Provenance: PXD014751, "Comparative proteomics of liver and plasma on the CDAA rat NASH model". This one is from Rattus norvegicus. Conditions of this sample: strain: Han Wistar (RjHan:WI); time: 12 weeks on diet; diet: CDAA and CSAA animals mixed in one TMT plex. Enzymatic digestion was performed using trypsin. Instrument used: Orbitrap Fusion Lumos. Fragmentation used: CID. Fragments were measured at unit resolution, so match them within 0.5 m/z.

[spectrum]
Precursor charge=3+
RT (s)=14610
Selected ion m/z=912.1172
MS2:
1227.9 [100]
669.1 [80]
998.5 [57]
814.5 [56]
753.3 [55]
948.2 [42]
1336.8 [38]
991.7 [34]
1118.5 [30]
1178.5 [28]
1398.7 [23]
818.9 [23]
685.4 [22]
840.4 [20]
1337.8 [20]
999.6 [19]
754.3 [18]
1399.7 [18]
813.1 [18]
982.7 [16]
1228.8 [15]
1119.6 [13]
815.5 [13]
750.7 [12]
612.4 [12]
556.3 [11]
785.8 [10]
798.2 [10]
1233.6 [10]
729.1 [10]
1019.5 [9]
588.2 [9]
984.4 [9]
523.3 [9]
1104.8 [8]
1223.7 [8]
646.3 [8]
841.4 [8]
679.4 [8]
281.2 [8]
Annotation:
281.2: y2
556.3: b3
612.4: b9 2+
669.1: b10 2+
685.4: b4
753.3: y6
754.3: y6 isotope
814.5: b5
815.5: b5 isotope
840.4: y7
841.4: y7 isotope
948.2: b15 2+
982.7: b16-H2O 2+
991.7: b16 2+
998.5: b7
999.6: b7 isotope
1104.8: b18 2+
1178.5: b19 2+
1223.7: b9
1227.9: b20 2+
1336.8: b10
1337.8: b10 isotope
1398.7: y12
1399.7: y12 isotope
Top candidate: [TMT6plex]-QVVEEPSPQLPADQFSPEFVDF (prob. 0.90)
Modifications: a TMT 6/10/11-plex tag on the N-terminus | Elemental formula: C123[13C]4H185N26[15N]O40 | Precursor mass error: -2.9 ppm | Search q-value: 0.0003 | Source protein: mitogen-activated protein kinase kinase (Map2k3, F7EXM7) | Residues: 367-388 | Organism: Rattus norvegicus | Observed mass: 2733.330 Da